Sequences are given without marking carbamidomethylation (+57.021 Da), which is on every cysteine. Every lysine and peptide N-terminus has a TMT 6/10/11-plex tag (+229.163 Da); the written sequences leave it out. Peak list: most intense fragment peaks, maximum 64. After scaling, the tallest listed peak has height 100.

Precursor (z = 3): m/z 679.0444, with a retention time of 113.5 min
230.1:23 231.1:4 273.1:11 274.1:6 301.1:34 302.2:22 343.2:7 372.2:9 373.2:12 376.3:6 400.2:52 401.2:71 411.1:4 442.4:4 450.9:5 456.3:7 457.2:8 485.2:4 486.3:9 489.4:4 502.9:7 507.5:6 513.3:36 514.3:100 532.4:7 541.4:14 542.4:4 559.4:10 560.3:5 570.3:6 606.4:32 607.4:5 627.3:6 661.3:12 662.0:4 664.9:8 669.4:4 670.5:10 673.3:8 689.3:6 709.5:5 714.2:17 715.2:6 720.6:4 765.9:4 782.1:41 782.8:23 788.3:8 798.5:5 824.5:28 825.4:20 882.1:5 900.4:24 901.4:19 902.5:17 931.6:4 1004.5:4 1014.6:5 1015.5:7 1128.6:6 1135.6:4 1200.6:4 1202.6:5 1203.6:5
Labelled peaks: y3 +HVR = 411.1, y5 +TD = 627.3, y6 +S = 714.2, y7 +W = 900.4, y7++ = 450.9, y8++ +L = 507.5, y9+++ +T = 372.2, y10++ +P = 606.4, b2 +VI = 442.4, b3 +V = 541.4, b5 +PA = 709.5, b6 +D = 824.5, b9 +PTL = 1135.6, b10++ +W = 661.3, b9-H2O++ = 559.4, a1 = 301.1, a3 = 513.3, b3 iso1 = 542.4, y6 iso1 = 715.2
Ranking:
* VIVPADPTLWSTDHVR [99%]
Mods: only the fixed ones
Elemental formula: C90[13C]4H148N23[15N]O26
Calculated monoisotopic mass: 2034.1101 Da
Precursor error: +0.6 ppm
Share of listed intensity explained: 30%
Cleavages seen: 10 of 15
Source protein: Transcriptional regulator ERG (ERG, P11308)
Position in protein: 125-140
Species: Homo sapiens

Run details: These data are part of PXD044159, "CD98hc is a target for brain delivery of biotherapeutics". Sample origin: Homo sapiens. The protein sample was treated with trypsin for digestion. Spectra were acquired by CID fragmentation; the instrument was Orbitrap Fusion. Fragments were measured at unit resolution, so match them within 0.5 m/z.